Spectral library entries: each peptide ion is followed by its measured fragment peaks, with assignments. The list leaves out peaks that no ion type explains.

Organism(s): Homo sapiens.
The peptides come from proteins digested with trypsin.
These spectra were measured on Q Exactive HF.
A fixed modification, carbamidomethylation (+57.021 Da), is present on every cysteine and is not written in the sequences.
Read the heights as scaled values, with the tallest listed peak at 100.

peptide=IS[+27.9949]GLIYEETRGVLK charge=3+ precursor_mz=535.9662
129.103	34	y1-H2O+
130.086	21	y1-NH3+
136.075	22	imm(Y)
147.113	35	y1+
201.123	26	a2+
229.117	11	b2+
242.187	5	y2-H2O+
260.195	20	y2+
268.129	10	b3-H2O+
286.140	35	b3+
371.230	7	a4+
399.223	7	b4+
547.795	33	y9++
604.334	23	y10++
673.433	18	y6+
689.384	10	y12++
737.896	6	y13-H2O++
746.899	19	y13++
802.475	22	y7+
931.530	47	y8+
1094.582	100	y9+
1207.656	9	y10+
Confidence: high, 85%